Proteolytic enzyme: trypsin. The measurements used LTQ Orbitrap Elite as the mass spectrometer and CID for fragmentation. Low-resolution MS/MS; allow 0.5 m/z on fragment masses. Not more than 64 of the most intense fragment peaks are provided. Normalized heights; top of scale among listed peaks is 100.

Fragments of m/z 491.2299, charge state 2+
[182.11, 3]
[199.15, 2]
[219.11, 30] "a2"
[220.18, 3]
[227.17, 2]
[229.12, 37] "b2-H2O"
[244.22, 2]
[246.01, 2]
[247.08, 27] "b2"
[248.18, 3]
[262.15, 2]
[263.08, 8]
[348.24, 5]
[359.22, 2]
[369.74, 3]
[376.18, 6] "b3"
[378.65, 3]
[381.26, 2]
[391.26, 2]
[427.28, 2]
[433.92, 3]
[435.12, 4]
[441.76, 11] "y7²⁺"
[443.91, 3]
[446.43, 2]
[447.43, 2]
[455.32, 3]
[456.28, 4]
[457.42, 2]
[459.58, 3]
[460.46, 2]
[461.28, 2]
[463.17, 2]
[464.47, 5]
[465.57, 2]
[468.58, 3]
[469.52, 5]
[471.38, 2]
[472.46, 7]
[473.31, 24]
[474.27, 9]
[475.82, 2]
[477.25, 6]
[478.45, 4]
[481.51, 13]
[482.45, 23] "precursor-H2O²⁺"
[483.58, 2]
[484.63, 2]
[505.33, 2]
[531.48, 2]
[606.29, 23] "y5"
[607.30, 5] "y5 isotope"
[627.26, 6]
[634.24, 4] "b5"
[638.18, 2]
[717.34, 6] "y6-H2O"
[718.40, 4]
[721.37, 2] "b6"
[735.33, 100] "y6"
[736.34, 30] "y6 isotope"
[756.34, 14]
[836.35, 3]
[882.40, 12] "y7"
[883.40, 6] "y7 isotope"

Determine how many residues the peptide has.
It has 8 residues.

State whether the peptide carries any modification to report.
No, there is none to report.

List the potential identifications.
VFEEESNK (confident, 99%)

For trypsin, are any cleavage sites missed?
None present.

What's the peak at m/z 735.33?
The signal at m/z 735.33 corresponds to y6, namely the last 6 residues (EEESNK), charge 1+.